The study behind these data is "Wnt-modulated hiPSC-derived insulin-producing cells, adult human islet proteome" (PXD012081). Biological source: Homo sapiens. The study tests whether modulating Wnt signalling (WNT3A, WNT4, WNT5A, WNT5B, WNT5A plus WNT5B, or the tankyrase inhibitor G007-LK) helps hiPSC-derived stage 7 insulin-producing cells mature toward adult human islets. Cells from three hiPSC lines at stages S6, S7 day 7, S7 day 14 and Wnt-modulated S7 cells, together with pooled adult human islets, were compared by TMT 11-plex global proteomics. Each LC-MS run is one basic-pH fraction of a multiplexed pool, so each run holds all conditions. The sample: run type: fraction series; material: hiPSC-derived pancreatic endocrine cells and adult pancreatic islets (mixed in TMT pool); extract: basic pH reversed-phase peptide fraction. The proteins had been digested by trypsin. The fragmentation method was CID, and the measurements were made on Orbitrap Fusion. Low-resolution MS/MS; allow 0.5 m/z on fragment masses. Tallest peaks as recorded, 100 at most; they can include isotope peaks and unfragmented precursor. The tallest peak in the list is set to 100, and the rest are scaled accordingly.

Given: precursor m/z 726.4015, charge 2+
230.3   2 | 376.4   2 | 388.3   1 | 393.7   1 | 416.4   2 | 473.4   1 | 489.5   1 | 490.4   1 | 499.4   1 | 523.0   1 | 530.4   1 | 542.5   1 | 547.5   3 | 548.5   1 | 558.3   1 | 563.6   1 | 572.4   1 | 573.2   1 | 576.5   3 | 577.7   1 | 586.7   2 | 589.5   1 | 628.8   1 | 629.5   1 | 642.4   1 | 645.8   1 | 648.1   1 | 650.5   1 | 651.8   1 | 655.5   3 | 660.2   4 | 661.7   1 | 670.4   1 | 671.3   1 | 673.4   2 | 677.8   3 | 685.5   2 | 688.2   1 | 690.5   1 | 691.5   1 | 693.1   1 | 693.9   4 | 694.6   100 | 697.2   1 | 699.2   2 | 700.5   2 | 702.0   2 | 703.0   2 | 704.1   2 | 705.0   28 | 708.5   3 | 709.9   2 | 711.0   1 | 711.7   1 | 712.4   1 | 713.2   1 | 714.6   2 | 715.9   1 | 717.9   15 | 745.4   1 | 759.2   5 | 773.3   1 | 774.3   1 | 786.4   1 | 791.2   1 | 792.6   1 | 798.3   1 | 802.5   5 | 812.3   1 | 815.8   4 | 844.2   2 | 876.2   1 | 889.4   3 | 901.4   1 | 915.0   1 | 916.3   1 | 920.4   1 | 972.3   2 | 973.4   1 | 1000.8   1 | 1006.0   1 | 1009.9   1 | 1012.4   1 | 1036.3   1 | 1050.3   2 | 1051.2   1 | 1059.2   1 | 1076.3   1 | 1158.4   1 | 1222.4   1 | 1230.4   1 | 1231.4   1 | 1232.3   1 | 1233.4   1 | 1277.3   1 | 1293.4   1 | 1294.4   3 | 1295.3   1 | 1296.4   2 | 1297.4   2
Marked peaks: 376.4 [y(1)]; 576.5 [y(3)]; 577.7 [y(3) iso1]; 802.5 [y(5)]; 889.4 [y(6)]
Interpretation: (+229.16)-WM(+15.99)SPESLK(+229.16)
Match probability: 99%
Elemental formula: C60[13C]8H108N12[15N]2O18S
Theoretical neutral mass: 1450.7896 Da
Precursor error: -0.8 ppm
Bonds covered: 4 of 7
From protein: Insulin-like growth factor 1 receptor (IGF1R, P08069)
Residues: 1178-1185
Species: Homo sapiens
Precursor neutral mass: 1450.788 Da
Residues whose order the peaks leave open: W1-M2, P4-E5, S6-L7